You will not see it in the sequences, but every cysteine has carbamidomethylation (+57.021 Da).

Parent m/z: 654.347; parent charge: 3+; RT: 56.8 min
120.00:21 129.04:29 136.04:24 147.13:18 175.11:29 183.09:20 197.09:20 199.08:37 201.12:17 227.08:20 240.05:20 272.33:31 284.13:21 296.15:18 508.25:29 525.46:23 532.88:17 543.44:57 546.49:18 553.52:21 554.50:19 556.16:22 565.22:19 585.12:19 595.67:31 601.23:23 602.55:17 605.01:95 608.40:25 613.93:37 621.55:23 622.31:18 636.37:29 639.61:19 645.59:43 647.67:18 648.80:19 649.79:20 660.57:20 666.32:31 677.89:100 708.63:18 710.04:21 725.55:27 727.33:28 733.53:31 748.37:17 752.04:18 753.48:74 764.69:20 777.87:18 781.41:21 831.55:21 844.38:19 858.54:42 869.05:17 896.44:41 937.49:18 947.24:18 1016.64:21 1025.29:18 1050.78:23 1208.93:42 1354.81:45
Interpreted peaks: {"y1": 175.11, "y4": 508.25, "y5": 621.55, "y6": 781.41, "y7": 896.44, "y9++": 556.16, "y10": 1208.93, "y10++": 605.01, "y12++": 710.04, "b2": 201.12, "b5": 543.44, "b7": 753.48, "b9": 937.49, "b13++": 727.33, "b15++": 844.38, "b2-H2O": 183.09, "b3 or b5++": 272.33, "Imm-F": 120.00}
Candidate peptides:
1. LSARDPIPSKDCLFSVR (99%)
Modifications: only the fixed ones; Monoisotopic mass: 1960.0200 Da; Intensity explained: 35%; Cleavages seen: 11 of 16; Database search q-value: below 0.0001; Species: Toxoplasma gondii; Residues whose order the peaks leave open: L1-S2, A3-D5, P6-I7, F14-S15

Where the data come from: Origin (species): Toxoplasma gondii. Enzymatic digestion was performed using trypsin. The instrument was Orbitrap Eclipse. The fragment scans are low resolution (about ±0.5 m/z).